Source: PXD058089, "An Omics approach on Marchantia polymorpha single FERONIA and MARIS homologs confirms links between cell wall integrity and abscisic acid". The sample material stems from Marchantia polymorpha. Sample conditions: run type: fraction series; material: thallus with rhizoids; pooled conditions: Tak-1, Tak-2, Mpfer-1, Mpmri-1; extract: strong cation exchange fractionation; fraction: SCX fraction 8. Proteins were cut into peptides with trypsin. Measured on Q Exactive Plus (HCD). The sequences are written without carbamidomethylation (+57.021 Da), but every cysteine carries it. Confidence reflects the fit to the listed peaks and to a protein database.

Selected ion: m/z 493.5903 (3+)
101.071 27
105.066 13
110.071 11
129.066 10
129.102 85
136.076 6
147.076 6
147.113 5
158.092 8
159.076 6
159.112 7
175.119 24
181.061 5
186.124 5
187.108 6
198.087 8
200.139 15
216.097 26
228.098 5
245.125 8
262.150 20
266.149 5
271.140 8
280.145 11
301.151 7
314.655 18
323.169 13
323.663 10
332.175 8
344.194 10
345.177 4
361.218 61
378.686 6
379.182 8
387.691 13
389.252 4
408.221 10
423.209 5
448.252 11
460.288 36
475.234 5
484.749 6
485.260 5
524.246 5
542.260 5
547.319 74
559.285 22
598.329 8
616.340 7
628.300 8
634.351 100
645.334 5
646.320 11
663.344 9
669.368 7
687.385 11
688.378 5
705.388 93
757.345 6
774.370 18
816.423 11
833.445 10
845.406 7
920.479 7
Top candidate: AKGSSQSQASSVVSR
ID confidence: 98%
Could also be: none in contention
Monoisotopic mass: 1477.7485 Da
Mass error: +0.4 ppm
Explained intensity: 73%
Bonds covered: 11 of 14
Residues the ladder does not order: A1-K2, G3-S4, S5-Q6
Assignments:
101.071 27 imm. Q
105.066 13 ?
110.071 11 ?
129.066 10 ?
129.102 85 ?
136.076 6 ?
147.076 6 ?
147.113 5 ?
158.092 8 y1-NH3
159.076 6 internal-AS
159.112 7 internal-SV-CO
175.119 24 y1
181.061 5 ?
186.124 5 internal-KG
187.108 6 internal-SV
198.087 8 internal-SQ-H2O
200.139 15 b2
216.097 26 internal-SQ
228.098 5 ?
245.125 8 y2-NH3
262.150 20 y2
266.149 5 ?
271.140 8 b6-H2O^2+
280.145 11 b6^2+
301.151 7 ?
314.655 18 b7-H2O^2+
323.169 13 ?
323.663 10 b7^2+
332.175 8 ?
344.194 10 b4
345.177 4 internal-ASSV
361.218 61 y3
378.686 6 b8-H2O^2+
379.182 8 ?
387.691 13 b8^2+
389.252 4 ?
408.221 10 y8-H2O^2+
423.209 5 b9^2+
448.252 11 ?
460.288 36 y4
475.234 5 ?
484.749 6 ?
485.260 5 ?
524.246 5 ?
542.260 5 b6-NH3
547.319 74 y5
559.285 22 b6
598.329 8 ?
616.340 7 y6-H2O
628.300 8 b7-H2O
634.351 100 y6
645.334 5 ?
646.320 11 b7
663.344 9 ?
669.368 7 ?
687.385 11 ?
688.378 5 ?
705.388 93 y7
757.345 6 b8-NH3
774.370 18 b8
816.423 11 y8-NH3
833.445 10 y8
845.406 7 b9
920.479 7 y9